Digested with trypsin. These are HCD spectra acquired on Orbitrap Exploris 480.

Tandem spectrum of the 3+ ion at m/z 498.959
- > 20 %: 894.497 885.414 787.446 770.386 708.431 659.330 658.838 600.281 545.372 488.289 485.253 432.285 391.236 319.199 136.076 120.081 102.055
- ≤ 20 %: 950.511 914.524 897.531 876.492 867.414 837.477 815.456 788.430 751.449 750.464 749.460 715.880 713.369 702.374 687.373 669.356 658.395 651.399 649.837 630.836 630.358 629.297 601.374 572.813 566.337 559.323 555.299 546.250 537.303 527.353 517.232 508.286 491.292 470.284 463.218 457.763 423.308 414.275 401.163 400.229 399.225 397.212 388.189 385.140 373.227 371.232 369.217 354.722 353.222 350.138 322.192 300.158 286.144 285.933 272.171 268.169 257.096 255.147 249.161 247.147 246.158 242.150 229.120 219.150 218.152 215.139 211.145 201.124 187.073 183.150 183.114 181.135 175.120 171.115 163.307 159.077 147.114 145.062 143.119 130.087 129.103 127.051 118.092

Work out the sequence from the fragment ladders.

The uncharged mass of the precursor at m/z 498.959 (3+) is 1493.855 Da.

From a start of water plus a proton (19.018), the y ions read from the C-terminal end:
y1 147.114: +128.096 = K
y2 218.152: +71.038 = A
y3 319.199: +101.047 = T
y4 432.285: +113.086 = L/I
y5 545.372: +113.087 = L/I
y6 708.431: +163.059 = Y
y7 837.477: +129.046 = E
y8 894.497: +57.020 = G
The whole peptide (MH+) lies 600.37 above the last y ion, matching a gap of unknown composition

b ions, from the N-terminus, starting at a proton (1.007):
b? 391.236: +390.229 = a gap of unknown composition
b? 488.289: +97.053 = P
b? 601.374: +113.085 = L/I
b? 658.395: +57.021 = G
b? 787.446: +129.051 = E
b? 950.511: +163.065 = Y

So far the sequence reads [390.229]PLGEYLLTAK, with masses in place of the unread parts. I and L are not distinguished.

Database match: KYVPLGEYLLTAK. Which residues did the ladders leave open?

390.229 = KYV (calculated 390.227)
Total: 1493.849 Da calculated, 1493.855 Da from the precursor.

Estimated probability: 99%
Identified fragments: imm. E 102.055 | y1-H2O 129.103 | y1-NH3 130.087 | imm. Y 136.076 | y1 147.114 | y2-NH3 201.124 | y2 218.152 | internal PLG 268.169 | internal LGE 300.158 | y3 319.199 | internal GEY 350.138 | y6^2 354.722 | b3-H2O 373.227 | b3 391.236 | internal PLGE 397.212 | y4-H2O 414.275 | y4 432.285 | internal LGEY 463.218 | b4-H2O 470.284 | b4 488.289 | internal YLLT 491.292 | y5-H2O 527.353 | y5 545.372 | b5 601.374 | b11-H2O^2 630.358 | b6 658.395 | y6 708.431 | b7 787.446 | y7 837.477 | y8-H2O 876.492 | y8 894.497 | b8 950.511